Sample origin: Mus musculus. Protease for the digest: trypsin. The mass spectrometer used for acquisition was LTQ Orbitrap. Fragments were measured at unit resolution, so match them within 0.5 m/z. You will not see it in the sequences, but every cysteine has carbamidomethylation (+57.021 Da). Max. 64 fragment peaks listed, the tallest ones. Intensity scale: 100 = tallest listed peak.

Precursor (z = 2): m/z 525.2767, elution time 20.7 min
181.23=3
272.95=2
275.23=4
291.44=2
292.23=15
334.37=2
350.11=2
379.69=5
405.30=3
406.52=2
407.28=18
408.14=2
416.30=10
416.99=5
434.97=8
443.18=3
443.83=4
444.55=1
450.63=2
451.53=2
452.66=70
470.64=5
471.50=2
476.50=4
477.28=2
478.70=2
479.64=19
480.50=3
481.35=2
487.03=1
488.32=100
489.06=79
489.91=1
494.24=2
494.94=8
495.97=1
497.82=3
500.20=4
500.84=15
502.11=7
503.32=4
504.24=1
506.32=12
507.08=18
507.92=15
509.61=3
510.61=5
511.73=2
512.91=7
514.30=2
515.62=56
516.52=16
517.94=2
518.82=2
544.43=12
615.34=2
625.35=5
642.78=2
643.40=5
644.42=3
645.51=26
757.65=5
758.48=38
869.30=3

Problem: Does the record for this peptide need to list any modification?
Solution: Yes, the peptide has a heavy SILAC label on R8.

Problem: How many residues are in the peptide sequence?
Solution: It has 8 residues.

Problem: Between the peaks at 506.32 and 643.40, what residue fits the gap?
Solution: The residue matching the gap of 137.08 is histidine (H), residue mass 137.06.

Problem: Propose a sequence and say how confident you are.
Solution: YQITHPER(+6)
Probability correct: 99%
Not ruled out: none

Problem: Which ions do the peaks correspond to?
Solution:
* 488.32 = b4-H2O
* 758.48 = y6
* 645.51 = y5
* 407.28 = y3
* 292.23 = b2
* 506.32 = b4
* 544.43 = y4
* 643.40 = b5
* 625.35 = b5-H2O
* 275.23 = b2-NH3
* 443.83 = y7++
* 644.42 = b5 isotope
* 181.23 = y1
* 405.30 = b3
* 408.14 = y3 isotope

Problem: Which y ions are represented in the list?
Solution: y1, y3, y4, y5, y6 and y7.

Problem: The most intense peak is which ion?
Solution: mz=488.32; ion=b4-H2O; description=the first 4 residues (YQIT), charge 1+ after loss of water

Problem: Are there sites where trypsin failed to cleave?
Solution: None present.

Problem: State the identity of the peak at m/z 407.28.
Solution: The annotation at m/z 407.28 is y3, which stands for the last 3 residues (PER), charge 1+.